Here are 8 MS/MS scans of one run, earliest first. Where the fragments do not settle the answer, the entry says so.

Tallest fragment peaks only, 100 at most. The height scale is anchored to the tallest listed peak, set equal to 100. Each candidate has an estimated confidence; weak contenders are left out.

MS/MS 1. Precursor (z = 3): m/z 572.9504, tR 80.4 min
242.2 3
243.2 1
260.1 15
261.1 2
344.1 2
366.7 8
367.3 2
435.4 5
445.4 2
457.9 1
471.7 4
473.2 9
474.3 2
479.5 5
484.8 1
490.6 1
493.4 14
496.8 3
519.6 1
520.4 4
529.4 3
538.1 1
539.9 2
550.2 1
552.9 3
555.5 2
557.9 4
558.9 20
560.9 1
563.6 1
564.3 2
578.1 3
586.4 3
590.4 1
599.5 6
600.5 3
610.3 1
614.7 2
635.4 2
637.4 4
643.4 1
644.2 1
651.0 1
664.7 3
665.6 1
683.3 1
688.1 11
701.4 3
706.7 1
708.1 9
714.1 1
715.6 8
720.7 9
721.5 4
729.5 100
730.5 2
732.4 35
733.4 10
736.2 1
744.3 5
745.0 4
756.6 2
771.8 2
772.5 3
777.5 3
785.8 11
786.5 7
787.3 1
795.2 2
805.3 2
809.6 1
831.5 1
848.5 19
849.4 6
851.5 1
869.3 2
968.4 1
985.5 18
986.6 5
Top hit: (+43.01)-GELTRTFHPDMEIK (90%)
Mods: carbamylation on the N-terminus
Matched intensity: 65%
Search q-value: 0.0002
Source protein: Large ribosomal subunit protein uL6 (rplF, P46898)
Interpreted peaks: {"729.5": "b12 2+", "732.4": "y6", "848.5": "b7", "985.5": "b8", "260.1": "y2", "493.4": "b8 2+", "785.8": "b13 2+", "688.1": "y11 2+", "733.4": "y6 iso1", "720.7": "b12-H2O 2+ or b12-NH3 2+", "366.7": "y6 2+", "599.5": "b10 2+", "849.4": "b7 iso1", "986.6": "b8 iso1", "435.4": "y7 2+", "520.4": "y4", "637.4": "y10 2+", "701.4": "b6", "664.7": "b11 2+", "242.2": "y2-H2O", "635.4": "y5"}

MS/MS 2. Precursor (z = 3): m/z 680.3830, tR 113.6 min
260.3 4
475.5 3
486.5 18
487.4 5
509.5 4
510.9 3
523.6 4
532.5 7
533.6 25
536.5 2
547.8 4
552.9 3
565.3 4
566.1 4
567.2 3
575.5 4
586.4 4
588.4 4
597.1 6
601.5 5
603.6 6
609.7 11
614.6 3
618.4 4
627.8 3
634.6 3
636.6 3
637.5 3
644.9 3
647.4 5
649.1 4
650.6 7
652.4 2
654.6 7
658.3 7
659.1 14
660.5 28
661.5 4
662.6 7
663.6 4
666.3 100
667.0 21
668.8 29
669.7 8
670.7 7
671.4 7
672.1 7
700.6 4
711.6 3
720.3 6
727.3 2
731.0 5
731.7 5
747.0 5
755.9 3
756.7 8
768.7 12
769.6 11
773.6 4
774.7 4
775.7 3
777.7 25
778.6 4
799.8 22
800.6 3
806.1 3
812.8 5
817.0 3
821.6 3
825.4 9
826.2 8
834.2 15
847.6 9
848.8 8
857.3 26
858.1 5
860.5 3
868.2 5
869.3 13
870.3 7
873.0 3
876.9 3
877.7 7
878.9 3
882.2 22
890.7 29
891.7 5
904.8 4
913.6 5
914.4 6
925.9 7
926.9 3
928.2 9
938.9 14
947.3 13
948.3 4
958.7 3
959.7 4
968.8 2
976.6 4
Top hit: (+43.01)-GLIDHKREAEFVDLLIK (80%)
Interpreted peaks: {"890.7": "b15 2+", "857.3": "y14 2+", "533.6": "y13 3+", "777.7": "b13 2+", "799.8": "y13 2+", "667.0": "y11 2+", "486.5": "y4", "834.2": "b14 2+", "947.3": "b16 2+", "609.7": "y15 3+", "825.4": "b14-NH3 2+ or b14-H2O 2+", "847.6": "y7", "487.4": "y4 iso1", "601.5": "y5", "976.6": "y8", "260.3": "y2"}

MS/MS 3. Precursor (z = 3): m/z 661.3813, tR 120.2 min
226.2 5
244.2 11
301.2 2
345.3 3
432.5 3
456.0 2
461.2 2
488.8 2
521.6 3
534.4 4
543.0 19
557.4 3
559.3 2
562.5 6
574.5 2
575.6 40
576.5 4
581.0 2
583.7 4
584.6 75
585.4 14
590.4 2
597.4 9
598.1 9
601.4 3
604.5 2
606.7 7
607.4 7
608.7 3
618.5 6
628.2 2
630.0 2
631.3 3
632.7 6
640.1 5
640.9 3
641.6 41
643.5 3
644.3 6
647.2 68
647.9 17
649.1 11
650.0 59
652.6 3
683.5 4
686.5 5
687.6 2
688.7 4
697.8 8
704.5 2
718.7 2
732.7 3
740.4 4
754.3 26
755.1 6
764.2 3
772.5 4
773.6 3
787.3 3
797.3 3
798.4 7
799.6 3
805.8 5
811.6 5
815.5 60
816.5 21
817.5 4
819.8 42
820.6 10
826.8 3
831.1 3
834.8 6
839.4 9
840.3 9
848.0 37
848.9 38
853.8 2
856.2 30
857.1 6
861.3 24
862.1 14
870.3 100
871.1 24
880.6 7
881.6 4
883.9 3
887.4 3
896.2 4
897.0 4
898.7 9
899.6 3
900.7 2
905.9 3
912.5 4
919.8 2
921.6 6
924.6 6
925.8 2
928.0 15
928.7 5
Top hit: (+43.01)-MLLREEIRPLVIMTPK (85%)
Mods: carbamylation on the N-terminus
Matched intensity: 42%
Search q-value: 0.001
Source protein: 2-oxoglutarate dehydrogenase E1 component (odhA, P23129)
Interpreted peaks: {"870.3": "b14 2+", "584.6": "y10 2+", "815.5": "b6", "819.8": "b13 2+", "848.0": "y14 2+", "754.3": "b12 2+", "861.3": "b14-H2O 2+", "816.5": "b6 iso1", "543.0": "b8 2+", "647.9": "b10 2+", "649.1": "y11 2+", "244.2": "y2", "898.7": "y8", "686.5": "b5", "557.4": "b4", "899.6": "y8 iso1", "345.3": "y3", "687.6": "b5 iso1"}

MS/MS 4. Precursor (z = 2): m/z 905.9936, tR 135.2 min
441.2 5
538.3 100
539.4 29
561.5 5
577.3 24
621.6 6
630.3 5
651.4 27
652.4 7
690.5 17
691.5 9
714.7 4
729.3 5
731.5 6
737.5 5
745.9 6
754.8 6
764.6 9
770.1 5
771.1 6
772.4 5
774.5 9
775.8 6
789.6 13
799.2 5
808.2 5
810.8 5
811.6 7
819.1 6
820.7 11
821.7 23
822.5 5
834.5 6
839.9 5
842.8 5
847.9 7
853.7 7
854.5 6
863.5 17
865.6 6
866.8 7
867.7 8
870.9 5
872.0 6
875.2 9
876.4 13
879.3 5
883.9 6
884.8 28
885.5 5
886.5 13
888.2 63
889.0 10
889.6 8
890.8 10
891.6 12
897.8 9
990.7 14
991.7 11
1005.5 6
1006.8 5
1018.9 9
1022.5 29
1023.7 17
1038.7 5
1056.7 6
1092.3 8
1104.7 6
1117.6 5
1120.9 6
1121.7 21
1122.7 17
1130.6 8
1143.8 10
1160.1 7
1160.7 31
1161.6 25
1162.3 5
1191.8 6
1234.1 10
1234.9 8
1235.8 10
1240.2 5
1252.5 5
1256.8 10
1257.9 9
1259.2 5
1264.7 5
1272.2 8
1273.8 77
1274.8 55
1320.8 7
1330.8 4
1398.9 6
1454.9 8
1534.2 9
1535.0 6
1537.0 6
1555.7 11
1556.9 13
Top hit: (+57.02)-VVTGYLVNSGLLPYMK (75%)
Interpreted peaks: {"538.3": "y4", "1273.8": "b12", "1274.8": "b12 iso1", "1160.7": "b11", "539.4": "y4 iso1", "1022.5": "y9", "651.4": "y5", "1161.6": "b11 iso1", "577.3": "b5", "821.7": "y7", "1121.7": "y10", "1122.7": "y10 iso1", "690.5": "b6", "990.7": "b9", "789.6": "b7", "886.5": "b8-NH3", "891.6": "y8-NH3", "991.7": "b9 iso1", "1143.8": "b11-NH3", "1256.8": "b12-NH3", "691.5": "b6 iso1", "764.6": "y6", "1257.9": "b12-NH3 iso1", "1454.9": "y13", "1234.9": "y11", "652.4": "y5 iso1", "1104.7": "y10-NH3", "822.5": "y7 iso1", "561.5": "y10 2+", "441.2": "y3", "885.5": "b8-H2O"}

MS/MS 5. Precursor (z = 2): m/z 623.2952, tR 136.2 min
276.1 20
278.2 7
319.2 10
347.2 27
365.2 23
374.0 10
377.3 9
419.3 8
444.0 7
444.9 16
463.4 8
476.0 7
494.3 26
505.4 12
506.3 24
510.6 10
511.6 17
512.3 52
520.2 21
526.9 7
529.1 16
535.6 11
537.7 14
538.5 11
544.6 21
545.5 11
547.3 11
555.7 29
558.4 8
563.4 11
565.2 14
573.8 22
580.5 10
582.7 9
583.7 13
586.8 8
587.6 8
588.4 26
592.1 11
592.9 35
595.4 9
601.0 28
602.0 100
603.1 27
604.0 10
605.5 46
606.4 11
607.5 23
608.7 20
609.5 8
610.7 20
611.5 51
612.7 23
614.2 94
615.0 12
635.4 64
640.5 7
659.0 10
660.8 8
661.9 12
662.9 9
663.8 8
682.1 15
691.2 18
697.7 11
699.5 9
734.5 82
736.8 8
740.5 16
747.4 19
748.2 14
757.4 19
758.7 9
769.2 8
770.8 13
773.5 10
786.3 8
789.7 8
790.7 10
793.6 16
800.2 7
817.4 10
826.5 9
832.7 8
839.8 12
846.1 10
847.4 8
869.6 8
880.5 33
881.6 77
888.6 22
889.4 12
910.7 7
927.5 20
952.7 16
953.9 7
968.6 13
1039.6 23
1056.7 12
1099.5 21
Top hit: (+43.01)-YSAFVEEVMK (90%)
Mods: carbamylation on the N-terminus
Matched intensity: 36%
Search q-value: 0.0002
Source protein: Penicillin-binding protein 1A/1B (ponA, P39793)
Interpreted peaks: {"614.2": "prec-H2O 2+", "734.5": "y6", "881.6": "y7", "635.4": "y5", "512.3": "b4", "611.5": "b5", "347.2": "b3-H2O", "494.3": "b4-H2O", "506.3": "y4", "365.2": "b3", "612.7": "b5 iso1", "1039.6": "y9", "1099.5": "b9", "276.1": "b2-H2O", "740.5": "b6", "952.7": "y8", "377.3": "y3", "869.6": "b7", "278.2": "y2"}

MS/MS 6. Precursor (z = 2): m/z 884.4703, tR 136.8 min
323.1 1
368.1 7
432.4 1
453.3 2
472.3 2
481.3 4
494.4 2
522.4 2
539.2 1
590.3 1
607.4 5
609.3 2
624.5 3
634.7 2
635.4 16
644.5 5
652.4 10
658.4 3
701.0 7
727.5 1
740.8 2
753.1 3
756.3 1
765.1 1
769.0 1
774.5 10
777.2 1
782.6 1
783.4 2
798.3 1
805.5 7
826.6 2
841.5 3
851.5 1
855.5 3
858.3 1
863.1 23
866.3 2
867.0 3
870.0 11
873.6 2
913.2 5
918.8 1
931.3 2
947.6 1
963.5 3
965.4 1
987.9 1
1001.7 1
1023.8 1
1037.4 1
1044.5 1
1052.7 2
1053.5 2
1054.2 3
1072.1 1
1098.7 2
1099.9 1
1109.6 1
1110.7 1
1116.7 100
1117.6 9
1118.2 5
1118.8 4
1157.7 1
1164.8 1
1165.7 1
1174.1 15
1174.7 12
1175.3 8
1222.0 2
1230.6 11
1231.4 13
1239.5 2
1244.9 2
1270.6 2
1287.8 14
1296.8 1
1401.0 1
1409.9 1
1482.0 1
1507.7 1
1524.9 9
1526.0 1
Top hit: GYFIK(+43.01)PTIFADLDPK (90%)
Mods: carbamylation on K5
Matched intensity: 51%
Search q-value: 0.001
Source protein: 1-pyrroline-5-carboxylate dehydrogenase 2 (putC, P94391)
Interpreted peaks: {"1116.7": "y10", "635.4": "b5-NH3", "1287.8": "y11", "652.4": "b5", "774.5": "y13 2+", "1524.9": "b13", "1117.6": "y10 iso1", "368.1": "b3", "701.0": "y12 2+", "805.5": "y7", "644.5": "y11 2+", "481.3": "b4", "963.5": "b8", "658.4": "y6", "624.5": "a5", "453.3": "a4", "1526.0": "b13 iso1"}

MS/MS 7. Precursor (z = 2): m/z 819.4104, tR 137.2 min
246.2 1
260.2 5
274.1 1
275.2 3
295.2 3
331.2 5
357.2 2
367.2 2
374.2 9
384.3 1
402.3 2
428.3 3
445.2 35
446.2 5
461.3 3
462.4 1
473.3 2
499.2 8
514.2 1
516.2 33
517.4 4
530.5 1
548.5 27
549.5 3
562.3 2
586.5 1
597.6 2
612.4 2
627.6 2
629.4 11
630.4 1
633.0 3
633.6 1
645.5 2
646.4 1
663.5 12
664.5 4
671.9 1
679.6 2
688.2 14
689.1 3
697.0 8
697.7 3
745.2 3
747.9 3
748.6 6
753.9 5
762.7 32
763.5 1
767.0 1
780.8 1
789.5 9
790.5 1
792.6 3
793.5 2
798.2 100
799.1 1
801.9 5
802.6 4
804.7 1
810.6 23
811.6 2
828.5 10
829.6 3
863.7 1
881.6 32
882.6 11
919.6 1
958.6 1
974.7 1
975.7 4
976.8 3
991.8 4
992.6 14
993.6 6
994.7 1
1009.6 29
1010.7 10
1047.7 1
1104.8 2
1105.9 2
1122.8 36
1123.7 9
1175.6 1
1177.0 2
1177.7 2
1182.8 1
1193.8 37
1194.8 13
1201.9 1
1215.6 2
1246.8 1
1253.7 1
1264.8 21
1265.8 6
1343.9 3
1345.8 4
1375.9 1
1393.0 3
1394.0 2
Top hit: (+43.01)-AMQAALQAFDSWKK (90%)
Mods: carbamylation on the N-terminus
Matched intensity: 67%
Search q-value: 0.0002
Source protein: 1-pyrroline-5-carboxylate dehydrogenase (rocA, P39634)
Interpreted peaks: {"1193.8": "y10", "1122.8": "y9", "445.2": "b4", "516.2": "b5", "881.6": "y7", "762.7": "y13 2+", "1009.6": "y8", "548.5": "y4", "1264.8": "y11", "688.2": "y12-H2O 2+", "992.6": "y8-NH3", "1194.8": "y10 iso1", "663.5": "y5", "882.6": "y7 iso1", "629.4": "b6", "828.5": "b8", "1010.7": "y8 iso1", "1123.7": "y9 iso1", "374.2": "b3", "697.0": "y12 2+", "499.2": "b5-NH3", "1265.8": "y11 iso1", "993.6": "y8-NH3 iso1", "446.2": "b4 iso1", "991.8": "y8-H2O", "1345.8": "b12-H2O", "664.5": "y5 iso1", "975.7": "b9", "517.4": "b5 iso1", "633.0": "y11 2+", "549.5": "y4 iso1", "428.3": "b4-NH3", "275.2": "y2", "461.3": "y3", "1393.0": "y12", "792.6": "y6-H2O", "829.6": "b8 iso1", "597.6": "y10 2+", "645.5": "y5-H2O", "1177.7": "b11", "612.4": "b6-NH3", "1394.0": "y12 iso1", "630.4": "b6 iso1"}

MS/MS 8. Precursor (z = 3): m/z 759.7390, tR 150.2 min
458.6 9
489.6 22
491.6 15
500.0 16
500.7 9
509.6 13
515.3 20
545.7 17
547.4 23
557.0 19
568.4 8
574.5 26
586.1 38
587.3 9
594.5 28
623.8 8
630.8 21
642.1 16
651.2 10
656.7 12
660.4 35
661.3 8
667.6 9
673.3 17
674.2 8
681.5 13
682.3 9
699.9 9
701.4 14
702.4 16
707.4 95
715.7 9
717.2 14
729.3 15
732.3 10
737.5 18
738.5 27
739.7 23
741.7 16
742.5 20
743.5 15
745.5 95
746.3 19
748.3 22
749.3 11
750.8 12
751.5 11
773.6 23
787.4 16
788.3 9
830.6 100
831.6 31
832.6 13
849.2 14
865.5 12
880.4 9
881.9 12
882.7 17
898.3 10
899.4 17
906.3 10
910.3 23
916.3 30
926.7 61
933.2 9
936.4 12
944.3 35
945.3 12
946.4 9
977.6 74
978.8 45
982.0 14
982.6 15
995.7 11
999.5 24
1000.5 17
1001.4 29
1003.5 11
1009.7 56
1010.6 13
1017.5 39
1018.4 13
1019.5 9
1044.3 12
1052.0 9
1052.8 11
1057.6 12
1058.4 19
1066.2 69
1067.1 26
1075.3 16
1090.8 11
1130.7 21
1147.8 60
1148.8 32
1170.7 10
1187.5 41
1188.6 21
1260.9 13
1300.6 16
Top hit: (+43.01)-DRAEASNETIGLFGLLRMLK (75%)
Interpreted peaks: {"830.6": "y7", "707.4": "y19 3+", "977.6": "y8", "1066.2": "b19 2+", "1147.8": "y10", "1009.7": "b18 2+", "978.8": "y8 iso1", "1187.5": "b11", "1017.5": "b9", "944.3": "b17 2+", "660.4": "y5", "1148.8": "y10 iso1", "831.6": "y7 iso1", "594.5": "b11 2+", "574.5": "y10 2+", "999.5": "b9-H2O", "773.6": "y6", "547.4": "y4", "1188.6": "b11 iso1", "515.3": "b4", "673.3": "b6", "1000.5": "b9-H2O iso1", "899.4": "b8-NH3", "1300.6": "b12", "787.4": "b7", "681.5": "y12 2+", "1018.4": "b9 iso1", "1090.8": "y9", "788.3": "b7 iso1", "674.2": "b6 iso1", "661.3": "y5 iso1"}

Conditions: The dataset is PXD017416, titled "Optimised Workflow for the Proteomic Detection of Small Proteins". The sample originates from Bacillus subtilis subsp. subtilis str. 168. The digest was prepared with trypsin. Precursors were fragmented using CID. Low-resolution MS/MS; allow 0.5 m/z on fragment masses.